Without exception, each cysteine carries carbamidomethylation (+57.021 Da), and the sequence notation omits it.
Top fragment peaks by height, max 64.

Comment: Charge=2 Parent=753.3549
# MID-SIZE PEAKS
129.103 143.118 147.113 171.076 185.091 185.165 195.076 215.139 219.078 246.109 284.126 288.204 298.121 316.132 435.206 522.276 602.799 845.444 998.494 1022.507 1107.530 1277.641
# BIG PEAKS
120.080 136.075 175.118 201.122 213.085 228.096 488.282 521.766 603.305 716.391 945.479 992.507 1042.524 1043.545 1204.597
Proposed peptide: ETAPDFELDAELR [99%]
Modified residues: none; Elemental formula: C65H100N16O25; Theoretical neutral mass: 1504.7046 Da; Error: -6.2 ppm; Bonds covered: 9 of 12; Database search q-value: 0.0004; Protein: Titin (Ttn, A0A8I5ZUN3); Position in protein: 21096-21108; Taxon: Rattus norvegicus; Neutral mass: 1504.695 Da; Order not fixed by the main ion series: E1-A3, A10-E11
Annotated peaks: 175.118 -> y1, 288.204 -> y2, 488.282 -> y4, 603.305 -> y5, 716.391 -> y6, 845.444 -> y7, 992.507 -> y8, 1107.530 -> y9, 1204.597 -> y10, 602.799 -> y10++, 213.085 -> b2-H2O, 284.126 -> b3-H2O, 120.080 -> imm. F

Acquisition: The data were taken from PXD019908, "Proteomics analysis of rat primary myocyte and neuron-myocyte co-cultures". The sample derives from Rattus norvegicus. The protein sample was treated with trypsin for digestion. Measured on Q Exactive.